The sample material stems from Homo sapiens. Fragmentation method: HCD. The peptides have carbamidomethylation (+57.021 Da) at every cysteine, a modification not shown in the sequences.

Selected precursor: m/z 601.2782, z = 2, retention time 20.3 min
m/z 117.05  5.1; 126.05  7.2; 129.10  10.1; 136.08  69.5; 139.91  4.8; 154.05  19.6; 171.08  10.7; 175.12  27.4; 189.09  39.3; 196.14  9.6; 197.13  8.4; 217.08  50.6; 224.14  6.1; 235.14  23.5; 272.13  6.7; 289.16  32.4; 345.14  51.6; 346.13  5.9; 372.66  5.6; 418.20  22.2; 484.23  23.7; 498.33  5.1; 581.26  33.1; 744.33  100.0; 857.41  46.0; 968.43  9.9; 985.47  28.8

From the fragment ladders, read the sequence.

From precursor m/z 601.2782 and charge 2+, the neutral mass comes to 1200.542 Da.

The y ions, taken from the C-terminus, build up from water plus a proton (19.018):
y1 175.12: +156.10 = R
y2 289.16: +114.04 = N
y3 418.20: +129.04 = E
y4 581.26: +163.06 = Y
y5 744.33: +163.07 = Y
y6 857.41: +113.08 = L/I
y7 985.47: +128.06 = Q
Final y -> MH+: 216.08 = perhaps D + T, or E + S (order unknown)

b ladder from the N-terminus, baseline proton = 1.007:
b2 217.08: +216.07 = perhaps D + T, or E + S (order unknown)
b3 345.14: +128.06 = Q

Sequence with mass gaps: <216.07>QLYYENR. L stands for leucine or isoleucine, which have the same mass.

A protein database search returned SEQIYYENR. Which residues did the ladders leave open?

216.07 Da is SE, whose residues add up to 216.075.
Peptide mass: 1200.541 Da (calculated).

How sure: near certain
Identified fragments: imm(Y) 136.08, y1 175.12, a2 189.09, b2 217.08, y2-NH3 272.13, y2 289.16, b3 345.14, y5++ 372.66, y3 418.20, y7-H2O++ 484.23, y4 581.26, y5 744.33, y6 857.41, y7-NH3 968.43, y7 985.47